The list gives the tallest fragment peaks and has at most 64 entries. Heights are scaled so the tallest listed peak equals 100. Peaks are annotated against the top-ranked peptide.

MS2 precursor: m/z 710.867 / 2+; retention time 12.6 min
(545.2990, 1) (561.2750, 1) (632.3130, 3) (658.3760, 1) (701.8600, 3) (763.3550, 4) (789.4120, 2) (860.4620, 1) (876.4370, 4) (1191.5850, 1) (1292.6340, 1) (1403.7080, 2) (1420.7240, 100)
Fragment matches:
b(5): 545.2990
y(6): 561.2750
y(7): 632.3130
b(6): 658.3760
p-H2O++: 701.8600
y(8): 763.3550
b(7): 789.4120
b(8): 860.4620
y(9): 876.4370
y(12): 1191.5850
y(13): 1292.6340
p: 1420.7240
Possible sequences:
#1 KTDSILMAGAGNSR (0.90)
Modifications: none
Cleavages seen: 6 of 13
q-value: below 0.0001
Taxon: Phytophthora nicotianae

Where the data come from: Organism of origin: Phytophthora nicotianae. The study asks which membrane proteins of Phytophthora parasitica zoospores could mediate environmental sensing, and whether they are polarized between flagella and cell body. Flagella and cell bodies were separated by vortexing, enriched for membrane proteins, gel-fractionated into bands and analysed by label-free LC-MS/MS in four biological replicates per fraction. Proteins were subjected to digestion with trypsin. Acquired on timsTOF Pro.